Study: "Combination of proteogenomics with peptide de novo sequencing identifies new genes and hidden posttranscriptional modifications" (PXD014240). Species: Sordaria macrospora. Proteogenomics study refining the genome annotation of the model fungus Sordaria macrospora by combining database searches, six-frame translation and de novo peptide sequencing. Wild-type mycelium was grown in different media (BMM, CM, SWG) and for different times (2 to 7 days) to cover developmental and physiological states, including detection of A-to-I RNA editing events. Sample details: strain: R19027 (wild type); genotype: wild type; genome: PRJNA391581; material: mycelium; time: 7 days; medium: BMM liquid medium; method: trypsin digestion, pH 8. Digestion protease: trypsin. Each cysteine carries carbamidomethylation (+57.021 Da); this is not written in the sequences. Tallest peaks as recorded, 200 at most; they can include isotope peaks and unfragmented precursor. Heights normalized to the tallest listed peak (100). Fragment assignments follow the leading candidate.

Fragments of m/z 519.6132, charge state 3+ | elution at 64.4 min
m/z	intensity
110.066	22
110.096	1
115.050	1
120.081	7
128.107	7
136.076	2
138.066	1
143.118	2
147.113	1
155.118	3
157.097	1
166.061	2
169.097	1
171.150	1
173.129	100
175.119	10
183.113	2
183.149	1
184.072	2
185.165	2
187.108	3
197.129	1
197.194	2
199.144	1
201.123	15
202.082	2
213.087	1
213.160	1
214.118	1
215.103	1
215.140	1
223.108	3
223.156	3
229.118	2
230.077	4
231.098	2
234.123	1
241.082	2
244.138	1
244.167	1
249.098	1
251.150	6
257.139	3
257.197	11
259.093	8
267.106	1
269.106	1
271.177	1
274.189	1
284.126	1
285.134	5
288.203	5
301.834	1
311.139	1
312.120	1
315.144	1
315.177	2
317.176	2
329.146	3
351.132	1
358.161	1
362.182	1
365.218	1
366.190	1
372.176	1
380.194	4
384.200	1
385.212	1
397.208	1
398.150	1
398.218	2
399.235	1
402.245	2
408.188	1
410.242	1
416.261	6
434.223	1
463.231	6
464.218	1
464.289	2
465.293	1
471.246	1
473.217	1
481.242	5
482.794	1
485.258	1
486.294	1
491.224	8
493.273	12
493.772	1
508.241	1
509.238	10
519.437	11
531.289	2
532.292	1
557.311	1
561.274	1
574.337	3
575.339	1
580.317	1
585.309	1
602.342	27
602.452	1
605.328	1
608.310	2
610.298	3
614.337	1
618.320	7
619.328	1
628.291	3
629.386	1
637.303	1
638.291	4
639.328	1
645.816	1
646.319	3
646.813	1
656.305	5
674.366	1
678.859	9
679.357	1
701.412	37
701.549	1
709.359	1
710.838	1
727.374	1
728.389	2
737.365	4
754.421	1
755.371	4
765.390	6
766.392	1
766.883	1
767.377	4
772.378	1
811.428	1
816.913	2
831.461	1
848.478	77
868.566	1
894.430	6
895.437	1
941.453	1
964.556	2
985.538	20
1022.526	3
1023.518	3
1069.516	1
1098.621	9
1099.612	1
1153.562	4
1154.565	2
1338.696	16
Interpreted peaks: 175.119: y1 +R, 288.203: y2 +I, 416.261: y3 +Q, 602.342: y4 +W, 701.412: y5 +V, 848.478: y6 +F, 985.538: y7 +H, 493.273: y7++, 1098.621: y8 +L, 614.337: y9++ +E, 678.859: y10++ +E, 728.389: y11++ +V, 201.123: b2 +TV, 709.359: b6, 271.177: y2-NH3, 399.235: y3-NH3, 585.309: y4-NH3, 605.328: y9-H2O++, 1338.696: y10-H2O, 183.113: b2-H2O, 173.129: a2, 223.156: internal LH-CO, 229.118: internal VE, 231.098: internal EE-CO, 241.082: internal EE-H2O, 251.150: internal LH, 257.139: internal HF-CO, 259.093: internal EE, 285.134: internal HF, 315.144: internal WQ, 358.161: internal VEE, 362.182: internal ELH-H2O, 372.176: internal EEL, 380.194: internal ELH, 384.200: internal HFV, 398.218: internal LHF, 471.246: internal VEEL, 509.238: internal EELH, 120.081: immonium F, 493.772: y7++ iso1, 679.357: y10++ iso1
Peptide: TVEELHFVWQIR
Est. probability: 99%
Other candidates: none
PTMs: none
Chemical formula: C73H109N19O19
Source protein: Uncharacterized protein (SMACR_05495, A0A8S8ZTU5)
Precursor neutral mass: 1555.818 Da